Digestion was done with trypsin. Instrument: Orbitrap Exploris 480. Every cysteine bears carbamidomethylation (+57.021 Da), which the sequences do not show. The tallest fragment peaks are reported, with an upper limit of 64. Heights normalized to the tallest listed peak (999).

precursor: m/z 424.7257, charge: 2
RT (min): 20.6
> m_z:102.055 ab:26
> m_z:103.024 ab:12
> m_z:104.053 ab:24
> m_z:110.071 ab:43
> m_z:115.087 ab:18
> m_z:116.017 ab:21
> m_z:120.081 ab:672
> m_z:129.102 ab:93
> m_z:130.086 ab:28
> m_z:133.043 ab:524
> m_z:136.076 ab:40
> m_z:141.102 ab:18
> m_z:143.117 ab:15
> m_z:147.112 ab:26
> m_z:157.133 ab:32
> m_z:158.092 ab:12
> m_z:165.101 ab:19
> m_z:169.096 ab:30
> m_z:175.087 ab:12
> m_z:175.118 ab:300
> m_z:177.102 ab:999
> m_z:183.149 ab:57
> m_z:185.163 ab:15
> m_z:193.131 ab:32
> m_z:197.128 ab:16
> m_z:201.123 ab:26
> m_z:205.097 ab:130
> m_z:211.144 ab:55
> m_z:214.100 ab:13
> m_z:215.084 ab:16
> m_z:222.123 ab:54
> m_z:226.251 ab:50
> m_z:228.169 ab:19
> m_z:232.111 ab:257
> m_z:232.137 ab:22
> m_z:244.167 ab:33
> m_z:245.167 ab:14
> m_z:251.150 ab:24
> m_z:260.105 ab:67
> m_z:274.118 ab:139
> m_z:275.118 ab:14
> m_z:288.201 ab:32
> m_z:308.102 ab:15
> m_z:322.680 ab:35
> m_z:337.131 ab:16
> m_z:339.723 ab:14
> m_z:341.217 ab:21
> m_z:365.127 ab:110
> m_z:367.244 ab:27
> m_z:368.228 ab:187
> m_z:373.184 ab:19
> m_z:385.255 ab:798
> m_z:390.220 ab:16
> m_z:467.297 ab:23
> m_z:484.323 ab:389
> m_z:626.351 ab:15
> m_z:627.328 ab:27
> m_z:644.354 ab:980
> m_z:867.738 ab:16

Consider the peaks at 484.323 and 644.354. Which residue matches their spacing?
Spacing 160.031 -> cysteine (C) with carbamidomethylation, residue mass 160.031.

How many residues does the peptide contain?
7 residues long.

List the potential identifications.
GFCVPIR
Confidence in the match: high

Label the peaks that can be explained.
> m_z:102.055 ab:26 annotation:unknown
> m_z:103.024 ab:12 annotation:unknown
> m_z:104.053 ab:24 annotation:unknown
> m_z:110.071 ab:43 annotation:unknown
> m_z:115.087 ab:18 annotation:unknown
> m_z:116.017 ab:21 annotation:unknown
> m_z:120.081 ab:672 annotation:F immonium
> m_z:129.102 ab:93 annotation:unknown
> m_z:130.086 ab:28 annotation:unknown
> m_z:133.043 ab:524 annotation:C(cam) immonium
> m_z:136.076 ab:40 annotation:unknown
> m_z:141.102 ab:18 annotation:unknown
> m_z:143.117 ab:15 annotation:unknown
> m_z:147.112 ab:26 annotation:unknown
> m_z:157.133 ab:32 annotation:unknown
> m_z:158.092 ab:12 annotation:y1-NH3+
> m_z:165.101 ab:19 annotation:unknown
> m_z:169.096 ab:30 annotation:unknown
> m_z:175.087 ab:12 annotation:unknown
> m_z:175.118 ab:300 annotation:y1+
> m_z:177.102 ab:999 annotation:a2+
> m_z:183.149 ab:57 annotation:int PI-CO
> m_z:185.163 ab:15 annotation:unknown
> m_z:193.131 ab:32 annotation:unknown
> m_z:197.128 ab:16 annotation:int VP
> m_z:201.123 ab:26 annotation:unknown
> m_z:205.097 ab:130 annotation:b2+
> m_z:211.144 ab:55 annotation:int PI
> m_z:214.100 ab:13 annotation:unknown
> m_z:215.084 ab:16 annotation:unknown
> m_z:222.123 ab:54 annotation:unknown
> m_z:226.251 ab:50 annotation:unknown
> m_z:228.169 ab:19 annotation:unknown
> m_z:232.111 ab:257 annotation:int CV-CO
> m_z:232.137 ab:22 annotation:unknown
> m_z:244.167 ab:33 annotation:unknown
> m_z:245.167 ab:14 annotation:unknown
> m_z:251.150 ab:24 annotation:unknown
> m_z:260.105 ab:67 annotation:int CV
> m_z:274.118 ab:139 annotation:unknown
> m_z:275.118 ab:14 annotation:unknown
> m_z:288.201 ab:32 annotation:y2+
> m_z:308.102 ab:15 annotation:unknown
> m_z:322.680 ab:35 annotation:y5++
> m_z:337.131 ab:16 annotation:a3+
> m_z:339.723 ab:14 annotation:unknown
> m_z:341.217 ab:21 annotation:unknown
> m_z:365.127 ab:110 annotation:b3+
> m_z:367.244 ab:27 annotation:y3-H2O+
> m_z:368.228 ab:187 annotation:y3-NH3+
> m_z:373.184 ab:19 annotation:unknown
> m_z:385.255 ab:798 annotation:y3+
> m_z:390.220 ab:16 annotation:unknown
> m_z:467.297 ab:23 annotation:y4-NH3+
> m_z:484.323 ab:389 annotation:y4+
> m_z:626.351 ab:15 annotation:unknown
> m_z:627.328 ab:27 annotation:y5-NH3+
> m_z:644.354 ab:980 annotation:y5+
> m_z:867.738 ab:16 annotation:unknown